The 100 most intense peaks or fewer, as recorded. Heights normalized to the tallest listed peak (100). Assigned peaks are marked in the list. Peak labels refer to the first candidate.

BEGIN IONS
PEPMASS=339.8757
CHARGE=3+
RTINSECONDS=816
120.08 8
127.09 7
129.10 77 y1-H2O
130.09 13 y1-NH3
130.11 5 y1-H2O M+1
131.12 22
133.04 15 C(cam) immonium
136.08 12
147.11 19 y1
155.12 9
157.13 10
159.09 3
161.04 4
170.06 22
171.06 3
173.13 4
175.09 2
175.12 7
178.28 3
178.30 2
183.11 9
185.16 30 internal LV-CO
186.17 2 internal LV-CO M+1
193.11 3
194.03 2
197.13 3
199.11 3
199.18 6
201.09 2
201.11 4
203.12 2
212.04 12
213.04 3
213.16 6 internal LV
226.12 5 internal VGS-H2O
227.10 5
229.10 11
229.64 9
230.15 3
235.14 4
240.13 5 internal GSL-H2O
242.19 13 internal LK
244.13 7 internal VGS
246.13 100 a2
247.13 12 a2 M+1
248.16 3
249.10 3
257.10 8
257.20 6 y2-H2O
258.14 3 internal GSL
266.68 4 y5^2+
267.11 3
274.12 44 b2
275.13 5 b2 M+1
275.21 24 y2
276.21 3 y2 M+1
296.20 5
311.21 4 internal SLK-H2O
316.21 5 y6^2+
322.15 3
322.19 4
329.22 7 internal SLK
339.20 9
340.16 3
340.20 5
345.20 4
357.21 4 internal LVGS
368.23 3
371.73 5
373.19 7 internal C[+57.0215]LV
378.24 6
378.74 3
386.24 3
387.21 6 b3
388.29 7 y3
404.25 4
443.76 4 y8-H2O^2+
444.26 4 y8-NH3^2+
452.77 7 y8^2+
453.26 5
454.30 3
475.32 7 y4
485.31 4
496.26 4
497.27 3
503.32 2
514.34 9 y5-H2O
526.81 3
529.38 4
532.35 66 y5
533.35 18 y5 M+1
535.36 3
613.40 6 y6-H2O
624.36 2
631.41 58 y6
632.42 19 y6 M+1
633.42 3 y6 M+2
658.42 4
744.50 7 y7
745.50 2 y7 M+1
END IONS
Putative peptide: LC[+57.0215]LVGSLKK [0.99]
Formula: C45H84N12O12S | Matched intensity: 68% | Bond coverage: 8 of 8 | Protein: Piwi-like protein 2 (Piwil2, Q8CDG1) | Position in protein: 788-796 | Neutral mass: 1016.605 Da | Residues the ladder does not order: none

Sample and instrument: The sample was taken from Mus musculus. The sample: material: chromatoid body from testis; genotype: Smg6 germ-cell conditional knockout (Ngn3-Cre); extract: DDX4 immunoprecipitation (chromatoid body isolation). Protease used: trypsin. MS2 spectra: HCD, acquired on LTQ Orbitrap Elite.